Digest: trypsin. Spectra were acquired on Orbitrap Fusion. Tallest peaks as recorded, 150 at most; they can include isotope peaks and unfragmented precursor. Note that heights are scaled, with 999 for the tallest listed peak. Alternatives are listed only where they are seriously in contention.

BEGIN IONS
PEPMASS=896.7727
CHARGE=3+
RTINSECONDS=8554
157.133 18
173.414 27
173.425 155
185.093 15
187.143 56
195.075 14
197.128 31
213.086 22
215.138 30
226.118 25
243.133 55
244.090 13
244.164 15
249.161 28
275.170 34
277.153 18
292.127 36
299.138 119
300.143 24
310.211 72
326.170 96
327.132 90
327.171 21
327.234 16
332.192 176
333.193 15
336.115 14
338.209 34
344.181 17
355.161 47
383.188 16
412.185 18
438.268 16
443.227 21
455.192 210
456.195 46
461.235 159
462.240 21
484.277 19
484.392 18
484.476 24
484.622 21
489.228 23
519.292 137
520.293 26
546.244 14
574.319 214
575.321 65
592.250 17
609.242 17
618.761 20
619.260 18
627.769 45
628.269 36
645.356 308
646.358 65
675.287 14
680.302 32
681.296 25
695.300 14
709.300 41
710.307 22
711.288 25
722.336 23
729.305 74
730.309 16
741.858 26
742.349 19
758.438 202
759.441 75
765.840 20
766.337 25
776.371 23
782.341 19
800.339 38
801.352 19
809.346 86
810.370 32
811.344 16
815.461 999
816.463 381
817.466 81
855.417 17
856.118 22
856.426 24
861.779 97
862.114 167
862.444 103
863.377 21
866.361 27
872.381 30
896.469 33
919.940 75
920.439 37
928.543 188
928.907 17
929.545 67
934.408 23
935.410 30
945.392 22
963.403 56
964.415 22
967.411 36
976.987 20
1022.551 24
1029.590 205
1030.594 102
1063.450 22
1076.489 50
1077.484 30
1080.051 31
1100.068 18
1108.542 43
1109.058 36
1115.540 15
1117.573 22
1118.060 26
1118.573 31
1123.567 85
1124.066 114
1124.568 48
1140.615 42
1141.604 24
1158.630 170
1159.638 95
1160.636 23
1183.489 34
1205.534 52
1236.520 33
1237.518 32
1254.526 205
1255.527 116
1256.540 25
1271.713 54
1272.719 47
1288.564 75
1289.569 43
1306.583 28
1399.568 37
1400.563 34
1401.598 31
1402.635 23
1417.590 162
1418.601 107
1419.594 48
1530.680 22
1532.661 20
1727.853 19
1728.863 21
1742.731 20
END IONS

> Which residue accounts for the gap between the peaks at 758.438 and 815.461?
The gap is 57.023, which matches glycine (G), residue mass 57.021.

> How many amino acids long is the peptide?
Residues: 25.

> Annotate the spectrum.
y3 = 275.170 | y4 = 332.192 | y5 = 461.235 | y6 = 574.319 | y7 = 645.356 | y8 = 758.438 | y9 = 815.461 | y10 = 928.543 | y11 = 1029.590 | y12 = 1158.630 | y13 = 1271.713 | b2 = 327.132 | b3 = 455.192 | b5 = 680.302 | b6 = 809.346 | b7 = 866.361 | b8 = 967.411 | b10 = 1183.489 | b11 = 1254.526 | b12 = 1417.590 | b13 = 1530.680 | y5-H2O = 443.227 | y12-H2O = 1140.615 | y12-NH3 = 1141.604 | y22-NH3^2 = 1109.058 | b11-H2O = 1236.520 | b12-H2O = 1399.568 | a2 = 299.138 | internal-TI-CO = 187.143 | internal-TI-H2O = 197.128 | internal-TI = 215.138 | internal-QP = 226.118 | internal-LE = 243.133 | internal-EGG = 244.090 | internal-YL-CO = 249.161 | internal-YL = 277.153 | internal-YQ = 292.127 | internal-LET-H2O = 326.170 | internal-LET = 344.181 | internal-PQE = 355.161 | internal-PQEG = 412.185 | a2 iso1 = 300.143 | internal-LET-H2O iso1 = 327.171 | y4 iso1 = 333.193 | b3 iso1 = 456.195 | y5 iso1 = 462.240 | y6 iso1 = 575.321 | y7 iso1 = 646.358 | y8 iso1 = 759.441 | y9 iso1 = 816.463 | y9 iso2 = 817.466 | y10 iso1 = 929.545 | y11 iso1 = 1030.594 | y12 iso1 = 1159.638 | y12 iso2 = 1160.636 | b11-H2O iso1 = 1237.518 | b11 iso1 = 1255.527 | b11 iso2 = 1256.540 | y13 iso1 = 1272.719 | b12-H2O iso1 = 1400.563 | b12 iso1 = 1418.601 | b12 iso2 = 1419.594

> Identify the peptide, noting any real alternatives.
YYQPQEGTTDAYLETIGLAIEGGAK
Probability: 0.99

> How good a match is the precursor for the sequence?
The calculated m/z comes out at 896.7728, for an error of -0.1 ppm.

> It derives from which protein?
BMP family ABC transporter substrate-binding protein (WMQ36_22430, A0ABV1DCK1, Enterocloster hominis), residues 102 to 126.

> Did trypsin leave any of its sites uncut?
No.

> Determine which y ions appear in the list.
y3, y4, y5, y6, y7, y8, y9, y10, y11, y12 and y13.